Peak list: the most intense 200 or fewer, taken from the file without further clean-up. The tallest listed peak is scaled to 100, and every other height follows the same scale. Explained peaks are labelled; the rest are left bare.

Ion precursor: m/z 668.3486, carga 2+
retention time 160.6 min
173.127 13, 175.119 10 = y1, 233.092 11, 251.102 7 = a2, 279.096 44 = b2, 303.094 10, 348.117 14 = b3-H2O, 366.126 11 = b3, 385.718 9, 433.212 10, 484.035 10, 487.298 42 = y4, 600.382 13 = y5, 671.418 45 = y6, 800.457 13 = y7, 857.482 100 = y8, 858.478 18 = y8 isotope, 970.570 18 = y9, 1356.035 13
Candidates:
1. YDSLGQ(+0.98)AIAQLR - 99%
Modifications: deamidation on Q6 | Formula: C58H94N16O20 | Calculated mass: 1334.6830 Da | Mass error: -0.3 ppm | Share of listed intensity explained: 82% | Backbone bonds with an ion: 8 of 11 | Measured neutral mass: 1334.683 Da

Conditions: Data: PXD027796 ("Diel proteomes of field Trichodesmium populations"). Experimental condition: organism: Trichodesmium; material: colonies of mixed morphology; setting: open ocean surface, subtropical Atlantic; extract: SDS protein extract, tryptic digest. The protein sample was treated with trypsin for digestion. Data acquired on Q Exactive HF.